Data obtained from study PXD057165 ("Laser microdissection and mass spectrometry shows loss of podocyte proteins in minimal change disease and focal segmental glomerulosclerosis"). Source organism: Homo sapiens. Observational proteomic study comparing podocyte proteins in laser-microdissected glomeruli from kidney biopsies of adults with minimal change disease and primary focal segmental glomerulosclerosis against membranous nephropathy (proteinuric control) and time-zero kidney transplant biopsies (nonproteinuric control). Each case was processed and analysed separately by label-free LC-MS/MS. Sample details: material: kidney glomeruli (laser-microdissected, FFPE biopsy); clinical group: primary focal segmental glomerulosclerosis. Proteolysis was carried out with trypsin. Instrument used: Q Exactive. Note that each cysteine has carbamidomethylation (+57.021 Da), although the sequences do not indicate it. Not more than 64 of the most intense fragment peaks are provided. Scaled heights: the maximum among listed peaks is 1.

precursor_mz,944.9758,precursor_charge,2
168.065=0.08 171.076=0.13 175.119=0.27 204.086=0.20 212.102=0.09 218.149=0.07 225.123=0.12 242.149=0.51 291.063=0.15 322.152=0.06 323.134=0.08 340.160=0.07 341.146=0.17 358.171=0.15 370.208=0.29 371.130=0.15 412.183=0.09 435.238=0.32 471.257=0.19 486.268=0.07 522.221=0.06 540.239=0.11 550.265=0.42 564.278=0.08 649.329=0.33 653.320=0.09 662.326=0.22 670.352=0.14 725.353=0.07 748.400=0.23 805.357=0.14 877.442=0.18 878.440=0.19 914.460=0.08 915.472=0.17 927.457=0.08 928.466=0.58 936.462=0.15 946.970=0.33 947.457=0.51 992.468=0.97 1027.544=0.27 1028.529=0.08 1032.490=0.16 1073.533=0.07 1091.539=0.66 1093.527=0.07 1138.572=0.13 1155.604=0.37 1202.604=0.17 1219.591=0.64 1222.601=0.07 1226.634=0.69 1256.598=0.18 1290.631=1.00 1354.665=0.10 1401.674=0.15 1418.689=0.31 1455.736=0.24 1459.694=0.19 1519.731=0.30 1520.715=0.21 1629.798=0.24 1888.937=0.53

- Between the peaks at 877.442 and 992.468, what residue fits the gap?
  Here the gap is 115.026, a match for aspartate (D) with its residue mass of 115.027.

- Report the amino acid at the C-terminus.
  R, that is, arginine.

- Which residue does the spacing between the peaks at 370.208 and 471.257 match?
  A residue mass of 101.048, that of threonine (T), matches the observed gap of 101.049.

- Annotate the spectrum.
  {"175.119": "y1 +R", "322.152": "y2 +M[Oxidation]", "435.238": "y3 +I", "550.265": "y4 +D", "649.329": "y5 +V", "748.400": "y6 +V", "877.442": "y7 +E", "992.468": "y8 +D", "1091.539": "y9 +V", "1219.591": "y10 +Q", "1290.631": "y11 +A", "1418.689": "y12 +Q", "1519.731": "y13 +T", "242.149": "b2 +LQ", "370.208": "b3 +Q", "471.257": "b4 +T", "670.352": "b6 +QA", "486.268": "y4-CH4SO", "928.466": "y8-CH4SO", "1027.544": "y9-CH4SO", "1073.533": "y9-H2O", "1155.604": "y10-CH4SO", "1226.634": "y11-CH4SO", "1401.674": "y12-NH3", "1455.736": "y13-CH4SO", "1629.798": "y14-H2O", "225.123": "b2-NH3", "653.320": "b6-NH3", "1222.601": "b11-H2O", "936.462": "p-NH3++", "1888.937": "p", "340.160": "int. QQT-H2O", "358.171": "int. QQT", "878.440": "y7 13C"}

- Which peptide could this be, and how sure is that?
  LQQTQAQVDEVVDIM[Oxidation]R, confident

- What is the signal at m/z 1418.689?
  m/z 1418.689 corresponds to y12, i.e. the last 12 residues (QAQVDEVVDIMR), charge 1+.

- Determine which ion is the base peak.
  The peak at m/z 1290.631 belongs to y11, i.e. the last 11 residues (AQVDEVVDIMR), charge 1+.

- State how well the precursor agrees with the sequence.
  The error is +0.5 ppm relative to the theoretical m/z of 944.9753.